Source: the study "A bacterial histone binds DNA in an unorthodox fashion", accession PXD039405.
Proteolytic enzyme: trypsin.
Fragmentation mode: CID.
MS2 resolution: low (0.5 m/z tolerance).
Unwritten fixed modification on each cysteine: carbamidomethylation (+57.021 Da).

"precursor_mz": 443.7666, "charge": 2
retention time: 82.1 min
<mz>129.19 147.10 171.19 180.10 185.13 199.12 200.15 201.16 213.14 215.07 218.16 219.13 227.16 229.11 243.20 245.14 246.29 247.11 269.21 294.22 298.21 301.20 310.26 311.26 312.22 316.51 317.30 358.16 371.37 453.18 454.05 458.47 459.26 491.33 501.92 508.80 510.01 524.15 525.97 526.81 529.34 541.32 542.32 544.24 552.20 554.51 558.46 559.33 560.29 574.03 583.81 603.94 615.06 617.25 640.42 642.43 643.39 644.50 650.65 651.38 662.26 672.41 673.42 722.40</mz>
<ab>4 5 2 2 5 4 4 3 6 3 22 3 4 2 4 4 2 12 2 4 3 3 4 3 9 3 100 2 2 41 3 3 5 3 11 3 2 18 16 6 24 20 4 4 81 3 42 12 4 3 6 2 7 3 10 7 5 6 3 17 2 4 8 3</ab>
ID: EDLLVVAK
Chance of being right: 95%
PTMs: none; Chemical formula: C40H71N9O13; Theoretical neutral mass: 885.5171 Da; Error: +1.7 ppm; Explained intensity: 52%; Bonds covered: 5 of 7; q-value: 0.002; Protein match: DNA ligase (ligA, Q6MRL9); Protein positions: 274-281; Observed mass: 885.519 Da
Interpreted peaks:
147.10  y1
200.15  y2-H2O
218.16  y2
227.16  b2-H2O
245.14  b2
317.30  y3
358.16  b3
453.18  b4-H2O
454.05  b4-H2O isotope
529.34  y5
552.20  b5-H2O
642.43  y6
651.38  b6-H2O
722.40  b7-H2O